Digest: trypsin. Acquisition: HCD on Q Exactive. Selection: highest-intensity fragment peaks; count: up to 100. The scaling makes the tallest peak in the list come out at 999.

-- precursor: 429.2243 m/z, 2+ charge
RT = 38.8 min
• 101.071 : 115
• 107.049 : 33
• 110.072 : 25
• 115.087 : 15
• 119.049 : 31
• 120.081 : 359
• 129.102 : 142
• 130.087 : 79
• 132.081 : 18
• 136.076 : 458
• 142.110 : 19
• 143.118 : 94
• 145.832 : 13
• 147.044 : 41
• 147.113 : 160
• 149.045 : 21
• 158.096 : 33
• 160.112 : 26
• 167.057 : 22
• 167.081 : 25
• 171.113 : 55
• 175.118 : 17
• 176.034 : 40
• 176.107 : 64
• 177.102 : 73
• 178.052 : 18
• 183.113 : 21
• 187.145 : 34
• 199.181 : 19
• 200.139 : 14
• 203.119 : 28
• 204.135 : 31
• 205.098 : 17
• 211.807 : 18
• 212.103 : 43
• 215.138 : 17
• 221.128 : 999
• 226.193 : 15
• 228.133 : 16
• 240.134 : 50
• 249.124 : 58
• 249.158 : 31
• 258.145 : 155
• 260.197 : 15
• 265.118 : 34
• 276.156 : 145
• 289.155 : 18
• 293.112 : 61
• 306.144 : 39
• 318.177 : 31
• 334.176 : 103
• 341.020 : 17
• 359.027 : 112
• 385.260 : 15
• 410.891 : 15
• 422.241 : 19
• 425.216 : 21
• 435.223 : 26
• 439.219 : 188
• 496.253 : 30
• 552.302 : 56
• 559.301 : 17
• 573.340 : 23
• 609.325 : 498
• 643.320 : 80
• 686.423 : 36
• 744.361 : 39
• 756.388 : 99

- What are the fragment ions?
  147.11,y1
276.16,y2
439.22,y3
552.30,y4
609.33,y5
756.39,y6
249.12,b2
306.14,b3
129.10,y1-H2O
130.09,y1-NH3
258.15,y2-H2O
221.13,a2
143.12,int(GL-CO)
171.11,int(GL)
177.10,int(FG-CO)
205.10,int(FG)
265.12,int(YE-CO)
293.11,int(YE)
334.18,int(GLY)
120.08,imm(F)
136.08,imm(Y)

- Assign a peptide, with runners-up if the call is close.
  #1 TFGLYEK	0.99

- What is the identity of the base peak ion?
  Peak m/z 221.128 -> a2: the first 2 residues (TF), charge 1+, minus CO.

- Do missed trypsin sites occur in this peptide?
  No missed cleavages.